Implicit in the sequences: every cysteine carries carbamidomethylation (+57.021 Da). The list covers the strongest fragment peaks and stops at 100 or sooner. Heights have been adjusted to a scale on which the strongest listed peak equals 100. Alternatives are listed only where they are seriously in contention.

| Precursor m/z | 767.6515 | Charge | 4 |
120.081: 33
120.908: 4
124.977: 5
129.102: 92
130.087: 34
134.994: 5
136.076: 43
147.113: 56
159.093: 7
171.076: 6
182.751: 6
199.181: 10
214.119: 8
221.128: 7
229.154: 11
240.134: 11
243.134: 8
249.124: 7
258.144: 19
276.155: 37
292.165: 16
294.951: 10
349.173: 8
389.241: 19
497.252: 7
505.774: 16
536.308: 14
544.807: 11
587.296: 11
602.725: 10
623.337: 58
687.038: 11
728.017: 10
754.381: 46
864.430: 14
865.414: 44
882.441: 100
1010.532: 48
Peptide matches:
  LDYRRPENRSFYLALYKQMSFLEK, 90%
Modifications: none
Chemical formula: C141H215N37O38S
Calculated monoisotopic mass: 3066.5749 Da
Precursor mass error: +0.6 ppm
Share of listed intensity explained: 83%
From protein: Ribosome quality control complex subunit TCF25 (TCF25, Q9BQ70)
Organism: Homo sapiens
Measured neutral mass: 3066.577 Da
Stretches of unproven order: L1-L15
Assignments: 147.113 (y1); 276.155 (y2); 389.241 (y3); 536.308 (y4); 623.337 (y5); 754.381 (y6); 882.441 (y7); 1010.532 (y8); 505.774 (y8^2); 587.296 (y9^2); 129.102 (y1-H2O); 130.087 (y1-NH3); 258.144 (y2-H2O); 864.430 (y7-H2O); 865.414 (y7-NH3); 497.252 (y8-NH3^2); 243.134 (int. LE); 292.165 (int. YK); 120.081 (Imm-F); 136.076 (Imm-Y)

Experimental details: Material from Homo sapiens was analysed. Peptides were produced with trypsin as the protease. Fragmentation method: HCD.